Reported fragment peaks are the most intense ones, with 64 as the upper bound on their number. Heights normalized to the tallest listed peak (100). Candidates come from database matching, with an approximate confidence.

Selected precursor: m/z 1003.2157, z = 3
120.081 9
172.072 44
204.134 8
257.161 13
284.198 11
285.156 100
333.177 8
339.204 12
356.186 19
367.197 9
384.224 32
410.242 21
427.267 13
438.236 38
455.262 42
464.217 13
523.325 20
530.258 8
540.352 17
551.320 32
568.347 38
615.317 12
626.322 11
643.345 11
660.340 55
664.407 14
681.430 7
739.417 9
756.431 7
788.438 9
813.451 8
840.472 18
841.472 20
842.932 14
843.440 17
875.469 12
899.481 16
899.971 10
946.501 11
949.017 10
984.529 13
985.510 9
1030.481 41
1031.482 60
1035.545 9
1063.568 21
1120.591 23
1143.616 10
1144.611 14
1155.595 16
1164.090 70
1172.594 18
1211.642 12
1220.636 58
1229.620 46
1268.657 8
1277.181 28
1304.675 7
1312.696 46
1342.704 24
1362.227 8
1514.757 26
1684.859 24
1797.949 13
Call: GNLVAIISNGTAVLGLGDIGPEASKPVMEGK, 99%
PTMs: none
Monoisotopic mass: 3006.6060 Da
Error: +6.4 ppm
Explained intensity: 76%
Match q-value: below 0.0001
Source protein: Malic protein NAD-binding protein (Celly_1875, F0RCK1)
Protein positions: 65-95
Neutral mass: 3006.625 Da
Order taken from the database: G1-N2, G10-T11, G15-L16, G17-D18, P21-E22, P26-V27, G30-K31
Assigned peaks: 285.16 b3 | 1164.09 y24++ | 1220.64 y25++ | 660.34 y6 | 1312.70 y27++ | 1229.62 y12 | 172.07 b2 | 455.26 b5 | 568.35 b6 | 438.24 y8++ | 384.22 b4 | 551.32 b6-NH3 | 1277.18 y26++ | 1514.76 y15 | 1684.86 y17 | 1342.70 y13 | 1120.59 y23++ | 1063.57 y22++ | 1172.59 y11 | 843.44 y17++ 13C | 540.35 a6 | 899.48 y18++ | 1155.60 y24-NH3++ | 664.41 b7-NH3 | 842.93 y17++ | 257.16 a3 | 427.27 a5 | 464.22 y4 | 984.53 y20++ | 1797.95 y18 | 615.32 y12++ | 1211.64 y25-H2O++ | 875.47 y8 | 946.50 y9 | 284.20 int LVA | 949.02 y19++ | 367.20 b4-NH3 | 788.44 y7 | 1268.66 y26-NH3++ | 204.13 y2 | 1362.23 y28++ | 333.18 y3 | 681.43 b7

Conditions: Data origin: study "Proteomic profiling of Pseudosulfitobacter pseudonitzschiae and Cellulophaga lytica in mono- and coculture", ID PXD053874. The study's record names Cellulophaga lytica and Pseudosulfitobacter pseudonitzschiae. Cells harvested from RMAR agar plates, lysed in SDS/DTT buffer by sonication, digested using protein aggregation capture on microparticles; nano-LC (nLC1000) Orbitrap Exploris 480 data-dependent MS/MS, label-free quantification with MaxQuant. The sample: material: cells from agar colonies; medium: RMAR agar (1.2% agar). Proteolytic enzyme: trypsin. The fragmentation method was HCD, and the measurements were made on Orbitrap Exploris 480.